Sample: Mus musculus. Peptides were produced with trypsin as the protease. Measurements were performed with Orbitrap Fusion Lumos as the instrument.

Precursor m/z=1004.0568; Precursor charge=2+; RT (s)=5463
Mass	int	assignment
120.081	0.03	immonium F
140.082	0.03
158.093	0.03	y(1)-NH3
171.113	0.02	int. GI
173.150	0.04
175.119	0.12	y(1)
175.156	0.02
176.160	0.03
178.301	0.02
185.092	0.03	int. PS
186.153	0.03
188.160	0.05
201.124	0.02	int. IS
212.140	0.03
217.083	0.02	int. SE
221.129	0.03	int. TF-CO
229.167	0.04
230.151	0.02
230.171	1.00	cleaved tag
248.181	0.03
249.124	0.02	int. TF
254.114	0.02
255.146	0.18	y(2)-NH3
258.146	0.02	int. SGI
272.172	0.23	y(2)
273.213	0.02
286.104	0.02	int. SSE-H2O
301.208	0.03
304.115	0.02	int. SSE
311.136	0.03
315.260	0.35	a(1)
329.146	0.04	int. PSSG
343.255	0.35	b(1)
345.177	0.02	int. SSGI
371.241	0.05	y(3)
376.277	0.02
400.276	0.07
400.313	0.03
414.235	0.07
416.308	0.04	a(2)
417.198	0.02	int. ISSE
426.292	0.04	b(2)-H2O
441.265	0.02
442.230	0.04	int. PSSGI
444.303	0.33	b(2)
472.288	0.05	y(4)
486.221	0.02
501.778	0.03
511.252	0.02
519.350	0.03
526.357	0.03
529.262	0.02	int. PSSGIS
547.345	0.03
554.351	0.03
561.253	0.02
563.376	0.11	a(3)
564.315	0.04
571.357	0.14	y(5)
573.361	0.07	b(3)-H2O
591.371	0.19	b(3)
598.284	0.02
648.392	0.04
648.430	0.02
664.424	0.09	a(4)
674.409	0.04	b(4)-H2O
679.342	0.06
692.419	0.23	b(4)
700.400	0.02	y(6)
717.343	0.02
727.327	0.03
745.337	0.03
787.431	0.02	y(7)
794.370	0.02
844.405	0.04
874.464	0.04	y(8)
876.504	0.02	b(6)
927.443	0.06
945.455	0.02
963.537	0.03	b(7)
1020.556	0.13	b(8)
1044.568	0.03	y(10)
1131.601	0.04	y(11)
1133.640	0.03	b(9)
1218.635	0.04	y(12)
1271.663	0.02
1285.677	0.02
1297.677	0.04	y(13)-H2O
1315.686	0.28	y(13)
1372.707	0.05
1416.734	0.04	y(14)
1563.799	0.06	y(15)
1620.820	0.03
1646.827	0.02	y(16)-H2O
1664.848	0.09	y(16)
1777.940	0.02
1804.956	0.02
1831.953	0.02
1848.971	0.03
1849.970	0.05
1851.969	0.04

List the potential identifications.
1) [TMT6plex]-ITFTPSSGISSEVTVPR | 99%

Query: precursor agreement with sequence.
The computed m/z is 1004.0516; the error is therefore +5.1 ppm.

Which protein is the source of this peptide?
Tenascin-R (Tnr, Q8BYI9), residues 718 to 734.